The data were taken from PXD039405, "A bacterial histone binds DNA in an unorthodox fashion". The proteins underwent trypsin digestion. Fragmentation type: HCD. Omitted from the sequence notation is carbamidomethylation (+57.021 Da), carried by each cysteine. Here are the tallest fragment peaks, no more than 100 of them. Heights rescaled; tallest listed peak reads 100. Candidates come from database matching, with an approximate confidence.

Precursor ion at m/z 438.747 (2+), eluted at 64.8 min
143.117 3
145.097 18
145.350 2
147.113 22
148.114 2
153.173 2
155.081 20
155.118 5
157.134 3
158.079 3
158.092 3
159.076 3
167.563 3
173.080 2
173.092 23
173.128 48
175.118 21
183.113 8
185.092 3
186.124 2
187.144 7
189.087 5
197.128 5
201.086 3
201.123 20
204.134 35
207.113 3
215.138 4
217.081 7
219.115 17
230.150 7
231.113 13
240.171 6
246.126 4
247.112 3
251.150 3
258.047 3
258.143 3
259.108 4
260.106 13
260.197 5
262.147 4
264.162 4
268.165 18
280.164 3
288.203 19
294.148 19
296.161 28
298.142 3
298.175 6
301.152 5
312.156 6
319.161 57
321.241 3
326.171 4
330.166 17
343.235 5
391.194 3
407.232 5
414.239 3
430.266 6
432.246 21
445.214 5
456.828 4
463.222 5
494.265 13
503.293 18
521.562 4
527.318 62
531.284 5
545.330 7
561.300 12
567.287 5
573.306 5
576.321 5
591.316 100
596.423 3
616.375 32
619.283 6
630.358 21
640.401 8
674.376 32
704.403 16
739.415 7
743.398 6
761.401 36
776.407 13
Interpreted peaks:
ion	m/z
y1 +K	147.113
y2 +M(ox)	294.148
y3 +L	407.232
y4 +S	494.265
y5 +P	591.316
y5++	296.161
y6 +L	704.403
b2 +AT	173.092
y2-CH4SO	230.150
y3-CH4SO	343.235
y4-CH4SO	430.266
y5-CH4SO	527.318
y5-H2O	573.306
y5-CH4SO++	264.162
y6-CH4SO	640.401
b2-H2O	155.081
b3-H2O	268.165
a2	145.097
internal LPS-H2O	280.164
internal LPS	298.175
internal PSLM(ox)	445.214
y1 isotope	148.114
Peptide: ATLPSLM(ox)K
Est. probability: 99%
Could also be: -
Formula: C38H69N9O12S
Calculated monoisotopic mass: 875.4786 Da
Protein match: Thioesterase (Bd0556, Q6MQC0)
Protein positions: 121-128
Precursor neutral mass: 875.479 Da
Order not fixed by the main ion series: A1-T2